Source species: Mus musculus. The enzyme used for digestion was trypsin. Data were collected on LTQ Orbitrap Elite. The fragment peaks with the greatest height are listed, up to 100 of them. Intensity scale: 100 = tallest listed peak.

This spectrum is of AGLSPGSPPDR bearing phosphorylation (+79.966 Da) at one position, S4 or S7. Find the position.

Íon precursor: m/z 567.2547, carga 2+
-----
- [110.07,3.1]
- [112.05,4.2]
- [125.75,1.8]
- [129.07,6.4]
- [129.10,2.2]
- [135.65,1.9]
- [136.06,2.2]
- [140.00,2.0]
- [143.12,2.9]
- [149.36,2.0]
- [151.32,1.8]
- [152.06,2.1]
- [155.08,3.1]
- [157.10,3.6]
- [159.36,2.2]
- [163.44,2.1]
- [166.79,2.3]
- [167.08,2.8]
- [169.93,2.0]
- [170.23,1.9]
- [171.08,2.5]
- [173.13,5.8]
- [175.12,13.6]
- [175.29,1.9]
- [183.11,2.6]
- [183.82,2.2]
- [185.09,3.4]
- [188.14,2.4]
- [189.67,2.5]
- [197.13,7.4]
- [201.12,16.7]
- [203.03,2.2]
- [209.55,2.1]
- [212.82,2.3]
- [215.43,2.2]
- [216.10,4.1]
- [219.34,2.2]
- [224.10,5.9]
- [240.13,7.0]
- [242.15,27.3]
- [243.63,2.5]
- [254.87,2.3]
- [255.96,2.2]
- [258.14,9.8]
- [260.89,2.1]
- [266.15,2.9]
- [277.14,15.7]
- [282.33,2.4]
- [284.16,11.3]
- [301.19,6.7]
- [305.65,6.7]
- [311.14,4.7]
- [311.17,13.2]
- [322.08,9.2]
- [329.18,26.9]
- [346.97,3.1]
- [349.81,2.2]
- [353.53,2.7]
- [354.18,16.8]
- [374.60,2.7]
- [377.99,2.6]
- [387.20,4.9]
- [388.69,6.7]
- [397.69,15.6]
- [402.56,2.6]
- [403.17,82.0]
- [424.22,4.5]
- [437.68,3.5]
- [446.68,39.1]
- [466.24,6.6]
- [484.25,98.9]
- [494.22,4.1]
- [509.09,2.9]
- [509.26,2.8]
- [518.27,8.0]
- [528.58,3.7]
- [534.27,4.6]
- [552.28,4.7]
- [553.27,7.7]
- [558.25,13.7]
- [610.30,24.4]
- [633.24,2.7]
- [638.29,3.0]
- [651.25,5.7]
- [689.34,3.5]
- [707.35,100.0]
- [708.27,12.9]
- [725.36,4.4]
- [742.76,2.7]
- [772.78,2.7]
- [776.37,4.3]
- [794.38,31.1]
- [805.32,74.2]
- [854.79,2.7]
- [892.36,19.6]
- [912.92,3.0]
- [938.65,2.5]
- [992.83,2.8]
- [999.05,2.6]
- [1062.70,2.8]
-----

S7 is the site: AGLSPGS[+79.9663]PPDR. A modification at S7 accounts for b4 at 329.18, y7++ at 403.17 and y7 at 805.32, whereas one at S4 does not.

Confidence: 99%
Peak annotations:
m/z 175.12: y1
m/z 387.20: y3
m/z 484.25: y4
m/z 651.25: y5
m/z 708.27: y6
m/z 805.32: y7
m/z 403.17: y7++
m/z 892.36: y8
m/z 446.68: y8++
m/z 129.07: b2
m/z 242.15: b3
m/z 329.18: b4
m/z 466.24: y4-H2O
m/z 553.27: y5-H3PO4
m/z 633.24: y5-H2O
m/z 277.14: y5-H3PO4++
m/z 610.30: y6-H3PO4
m/z 305.65: y6-H3PO4++
m/z 707.35: y7-H3PO4
m/z 354.18: y7-H3PO4++
m/z 794.38: y8-H3PO4
m/z 397.69: y8-H3PO4++
m/z 437.68: y8-H2O++
m/z 494.22: y9-H2O++
m/z 311.17: b4-H2O
m/z 552.28: b7-H3PO4
m/z 301.19: a4
m/z 518.27: prec-H3PO4++
m/z 558.25: prec-H2O++
m/z 155.08: internal-PG
m/z 157.10: internal-SP-CO
m/z 167.08: internal-SP-H2O
m/z 173.13: internal-LS-CO
m/z 183.11: internal-LS-H2O
m/z 185.09: internal-SP
m/z 201.12: internal-LS
m/z 240.13: internal-GLS-H2O
m/z 258.14: internal-GLS
m/z 322.08: internal-PGS[+79.9663]